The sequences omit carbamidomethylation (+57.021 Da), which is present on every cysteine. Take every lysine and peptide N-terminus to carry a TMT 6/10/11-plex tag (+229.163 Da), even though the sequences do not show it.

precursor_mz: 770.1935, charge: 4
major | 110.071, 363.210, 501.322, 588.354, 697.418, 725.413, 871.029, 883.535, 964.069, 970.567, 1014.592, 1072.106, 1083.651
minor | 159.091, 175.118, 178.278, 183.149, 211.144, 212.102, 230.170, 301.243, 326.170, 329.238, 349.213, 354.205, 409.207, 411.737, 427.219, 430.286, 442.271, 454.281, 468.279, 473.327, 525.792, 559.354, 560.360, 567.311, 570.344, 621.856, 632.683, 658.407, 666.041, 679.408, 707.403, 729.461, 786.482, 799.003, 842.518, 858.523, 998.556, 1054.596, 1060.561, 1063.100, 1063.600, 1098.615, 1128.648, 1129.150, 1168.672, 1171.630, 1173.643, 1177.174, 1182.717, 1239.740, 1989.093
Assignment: VTASHPLDTWGSKGVLSPGGLASLLR (0.99)
Modified residues: only the fixed ones
Chemical formula: C133[13C]8H231N35[15N]2O39
Precursor mass error: +0.3 ppm
Explained intensity: 90%
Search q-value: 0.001
Observed mass: 3076.745 Da
Stretches of unproven order: G20-L21, A22-L25
Peak assignments: y1 = 175.118 | y5 = 559.354 | y7 = 729.461 | y8 = 786.482 | y9 = 883.535 | y9++ = 442.271 | y10 = 970.567 | y11 = 1083.651 | y12 = 1182.717 | y13 = 1239.740 | y14++ = 799.003 | y15++ = 842.518 | y16++ = 871.029 | y17++ = 964.069 | y18++ = 1014.592 | y19++ = 1072.106 | y20++ = 1128.648 | y21++ = 1177.174 | b1 = 329.238 | b2 = 430.286 | b3 = 501.322 | b4 = 588.354 | b5 = 725.413 | b5++ = 363.210 | b6++ = 411.737 | b7++ = 468.279 | b8++ = 525.792 | b14+++ = 632.683 | b16++ = 1054.596 | y19-H2O++ = 1063.100 | y19-NH3++ = 1063.600 | b4-H2O = 570.344 | b5-H2O = 707.403 | b5-H2O++ = 354.205 | b9-H2O++ = 567.311 | a1 = 301.243 | a3 = 473.327 | a4 = 560.360 | a5 = 697.418 | internal-PL-CO = 183.149 | internal-PL = 211.144 | internal-PGG = 212.102 | internal-PLD = 326.170 | internal-PLDT = 427.219 | Imm-H = 110.071 | Imm-W = 159.091 | tag ion = 230.170 | y20++ M+1 = 1129.150

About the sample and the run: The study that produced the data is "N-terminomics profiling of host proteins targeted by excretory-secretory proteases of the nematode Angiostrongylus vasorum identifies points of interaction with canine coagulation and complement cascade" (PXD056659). Species listed for the study: Canis lupus familiaris and Angiostrongylus vasorum. Experimental condition: material: plasma (citrate); health: healthy; tmt channels: Angiostrongylus vasorum ESP-treated and PBS control, 5 dogs each; extract: post-polymer N-terminal peptides (TAILS). Protease for the digest: trypsin. Note that the data were acquired on Orbitrap Fusion Lumos with HCD fragmentation.